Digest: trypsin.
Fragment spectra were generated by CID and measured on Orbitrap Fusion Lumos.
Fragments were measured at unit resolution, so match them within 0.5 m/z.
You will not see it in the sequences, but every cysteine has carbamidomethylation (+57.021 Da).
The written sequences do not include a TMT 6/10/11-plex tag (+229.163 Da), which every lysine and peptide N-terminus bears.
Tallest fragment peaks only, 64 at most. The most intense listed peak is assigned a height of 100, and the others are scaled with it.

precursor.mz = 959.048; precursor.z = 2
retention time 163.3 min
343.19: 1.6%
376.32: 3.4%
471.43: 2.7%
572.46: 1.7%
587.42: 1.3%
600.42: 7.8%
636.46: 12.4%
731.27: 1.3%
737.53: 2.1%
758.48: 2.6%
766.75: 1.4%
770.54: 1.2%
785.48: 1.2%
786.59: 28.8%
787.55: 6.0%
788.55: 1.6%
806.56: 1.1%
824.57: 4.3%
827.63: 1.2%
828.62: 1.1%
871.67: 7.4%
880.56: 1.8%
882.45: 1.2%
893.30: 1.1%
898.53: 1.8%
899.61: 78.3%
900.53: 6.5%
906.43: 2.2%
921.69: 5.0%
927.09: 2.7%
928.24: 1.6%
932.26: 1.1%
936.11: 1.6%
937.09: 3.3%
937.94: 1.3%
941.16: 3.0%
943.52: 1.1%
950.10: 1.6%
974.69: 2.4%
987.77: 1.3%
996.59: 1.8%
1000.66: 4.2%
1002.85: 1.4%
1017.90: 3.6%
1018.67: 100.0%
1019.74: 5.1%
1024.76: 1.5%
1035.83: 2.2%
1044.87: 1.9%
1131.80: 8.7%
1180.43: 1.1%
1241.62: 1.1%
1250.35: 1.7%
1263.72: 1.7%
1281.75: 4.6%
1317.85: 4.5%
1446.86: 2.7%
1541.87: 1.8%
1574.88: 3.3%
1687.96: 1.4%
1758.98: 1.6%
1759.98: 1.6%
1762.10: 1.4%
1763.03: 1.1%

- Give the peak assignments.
  376.32 y1; 636.46 y3; 737.53 y4; 824.57 y5; 921.69 y6; 1018.67 y7; 1131.80 y8; 1317.85 y9; 1446.86 y10; 1574.88 y11; 471.43 b2; 600.42 b3; 786.59 b4; 899.61 b5; 1281.75 b9; 1541.87 b11; 1000.66 y7-H2O; 758.48 a4; 871.67 a5; 787.55 b4 13C; 900.53 b5 13C; 1019.74 y7 13C

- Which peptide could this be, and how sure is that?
  IQEWIPPSTPYK (very high)